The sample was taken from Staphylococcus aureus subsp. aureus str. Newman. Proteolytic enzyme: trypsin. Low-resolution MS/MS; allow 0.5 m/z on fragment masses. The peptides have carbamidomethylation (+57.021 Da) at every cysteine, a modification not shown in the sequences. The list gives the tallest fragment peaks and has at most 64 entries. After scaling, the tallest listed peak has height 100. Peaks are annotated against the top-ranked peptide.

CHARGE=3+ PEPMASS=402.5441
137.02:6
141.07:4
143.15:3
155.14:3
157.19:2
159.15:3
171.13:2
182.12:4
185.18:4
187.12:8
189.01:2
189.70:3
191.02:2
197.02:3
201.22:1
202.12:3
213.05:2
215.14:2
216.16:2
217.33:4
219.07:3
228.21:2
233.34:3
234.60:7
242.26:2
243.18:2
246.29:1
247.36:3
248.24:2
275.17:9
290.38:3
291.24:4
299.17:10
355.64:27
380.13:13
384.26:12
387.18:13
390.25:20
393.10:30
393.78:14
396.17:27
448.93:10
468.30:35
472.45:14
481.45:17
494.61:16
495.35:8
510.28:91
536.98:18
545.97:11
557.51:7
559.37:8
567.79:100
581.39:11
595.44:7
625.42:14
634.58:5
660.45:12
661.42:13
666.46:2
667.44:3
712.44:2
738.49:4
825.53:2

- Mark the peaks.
  y10^2 567.79, y9^2 510.28, y4 468.30, b6 625.42, y5 581.39, b2 187.12, b7 738.49, y5^2 291.24, y1 155.14, a2 159.15, y7 825.53, y6 712.44

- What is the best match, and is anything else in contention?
  ADGHLMINAQK[Label:13C(6)15N(2)]
Certainty: confident
Other contenders: none in contention

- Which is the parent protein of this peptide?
  ABC transporter ATP-binding protein (NWMN_1867, A0A0H3K9G3), residues 241 to 251.